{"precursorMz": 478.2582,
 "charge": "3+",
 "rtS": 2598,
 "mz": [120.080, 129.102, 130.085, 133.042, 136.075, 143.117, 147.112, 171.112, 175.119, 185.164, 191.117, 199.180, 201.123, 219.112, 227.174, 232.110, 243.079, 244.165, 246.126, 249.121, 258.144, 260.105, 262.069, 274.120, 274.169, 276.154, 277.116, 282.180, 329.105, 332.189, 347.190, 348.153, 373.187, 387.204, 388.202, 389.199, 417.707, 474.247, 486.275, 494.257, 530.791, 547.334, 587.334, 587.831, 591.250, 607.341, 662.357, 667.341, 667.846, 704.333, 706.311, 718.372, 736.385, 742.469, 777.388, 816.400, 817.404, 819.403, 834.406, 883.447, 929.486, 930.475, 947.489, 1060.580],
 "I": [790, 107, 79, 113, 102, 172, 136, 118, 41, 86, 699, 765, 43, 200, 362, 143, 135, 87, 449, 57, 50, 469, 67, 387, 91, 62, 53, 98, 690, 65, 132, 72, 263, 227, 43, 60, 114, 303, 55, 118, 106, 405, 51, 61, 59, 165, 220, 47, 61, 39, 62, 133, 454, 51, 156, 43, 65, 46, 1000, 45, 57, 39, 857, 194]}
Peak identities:
147.112  y1+ +K
244.165  y2+ +P
547.334  y4+ +FR
274.169  y4++
662.357  y5+ +D
777.388  y6+ +D
389.199  y6++
834.406  y7+ +G
417.707  y7++
947.489  y8+ +L
474.247  y8++
1060.580  y9+ +I
530.791  y9++
587.334  y10++ +L
667.341  y11++ +C[Carbamidomethyl]
260.105  b2+ +VC[Carbamidomethyl]
373.187  b3+ +L
486.275  b4+ +I
129.102  y1-H2O+
130.085  y1-NH3+
816.400  y7-H2O+
929.486  y8-H2O+
930.475  y8-NH3+
232.110  a2+
143.117  internal LG-CO
171.112  internal LG
199.180  internal LI-CO
227.174  internal LI
246.126  internal C[Carbamidomethyl]L-CO
274.120  internal C[Carbamidomethyl]L
387.204  internal C[Carbamidomethyl]LI
120.080  immonium F
133.042  immonium C(cam)
587.831  y10++ 13C
667.846  y11++ 13C
Call: VC[Carbamidomethyl]LILGDDFRPK, 0.99
Modified residues: carbamidomethylation on C2
Calculated monoisotopic mass: 1431.7544 Da
Precursor error: -1.2 ppm
Share of listed intensity explained: 69%
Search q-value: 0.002
Protein match: Guanyl-specific ribonuclease pgl-3 (pgl-3, G5EBV6)
Residues the ladder does not order: F9-R10

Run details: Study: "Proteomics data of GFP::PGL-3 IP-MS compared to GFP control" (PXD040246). organism=Caenorhabditis elegans. Immunoprecipitation-mass spectrometry was used to identify protein components of PGL granules in heat-stressed Caenorhabditis elegans embryos. GFP::PGL-3 was pulled down with GFP-Trap beads from extracts of embryos grown at 26 °C and compared with a GFP-only control pull-down. Sample details: material: embryos; treatment: heat stress (26 °C); extract: GFP-Trap immunoprecipitation. Proteolysis: trypsin. Note that the data were acquired on Orbitrap Exploris 480 with HCD fragmentation.